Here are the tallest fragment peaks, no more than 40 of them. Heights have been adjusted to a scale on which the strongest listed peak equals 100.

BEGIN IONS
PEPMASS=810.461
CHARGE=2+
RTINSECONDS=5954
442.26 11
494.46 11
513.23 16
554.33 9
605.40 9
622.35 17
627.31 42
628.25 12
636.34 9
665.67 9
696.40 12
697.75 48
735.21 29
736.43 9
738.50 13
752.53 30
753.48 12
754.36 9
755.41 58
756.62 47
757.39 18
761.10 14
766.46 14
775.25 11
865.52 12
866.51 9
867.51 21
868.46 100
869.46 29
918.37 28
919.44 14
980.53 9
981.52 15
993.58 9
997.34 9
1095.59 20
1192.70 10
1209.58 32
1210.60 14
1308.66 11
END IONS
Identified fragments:
y7	868.46
y6	755.41
y5	627.31
y10	1209.58
b7	752.53
y7 13C	869.46
y9	1095.59
b6-NH3	622.35
y4	513.23
y8	981.52
y10 13C	1210.60
y13++	761.10
b7 13C	753.48
y5 13C	628.25
b8	865.52
y3	442.26
y11	1308.66
b9	993.58
y10++	605.40
Candidates, best first:
- VVLVNNILQNAQER[+10.0083] (99%)
PTMs: a heavy SILAC label on R14 | Chemical formula: C63[13C]6H120N18[15N]4O22 | Explained intensity: 57% | From protein: SNARE-associated protein Snapin (SNAPIN, O95295) | Species: Homo sapiens

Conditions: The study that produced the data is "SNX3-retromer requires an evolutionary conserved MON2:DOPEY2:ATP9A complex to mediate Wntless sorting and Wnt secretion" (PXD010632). Organism(s): Homo sapiens. Sample conditions: strain: RPE-1; material: cell lysate; extract: GFP nanotrap immunoprecipitation; silac channels: GFP (light), GFP-SNX3 (medium), GFP-SNX12 (heavy). Digestion enzyme: trypsin. Spectra were acquired by CID fragmentation; the instrument was LTQ Orbitrap Velos. Expect fragment mass errors of up to 0.5 m/z.